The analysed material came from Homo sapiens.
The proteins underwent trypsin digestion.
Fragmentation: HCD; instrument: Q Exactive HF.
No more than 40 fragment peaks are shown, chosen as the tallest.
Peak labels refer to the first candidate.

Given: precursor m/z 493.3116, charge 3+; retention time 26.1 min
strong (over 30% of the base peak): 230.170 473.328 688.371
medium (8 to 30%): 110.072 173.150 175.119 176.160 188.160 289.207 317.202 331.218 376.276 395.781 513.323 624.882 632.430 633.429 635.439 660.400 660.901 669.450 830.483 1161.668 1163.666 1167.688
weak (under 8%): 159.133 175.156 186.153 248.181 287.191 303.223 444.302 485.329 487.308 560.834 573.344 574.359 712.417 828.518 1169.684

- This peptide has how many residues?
  Residues: 7.

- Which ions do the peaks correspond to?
  230.170 -> intact tag, 688.371 -> b4, 395.781 -> y3++, 376.276 -> y1, 331.218 -> b1, 573.344 -> b3, 444.302 -> b2, 574.359 -> y6++, 303.223 -> a1, 487.308 -> precursor-H2O+++

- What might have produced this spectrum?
  * [+229.1629]-TLEDGK[+229.1629]K[+229.1629] (prob. 98%)

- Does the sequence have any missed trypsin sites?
  Missed sites: 1, after K6.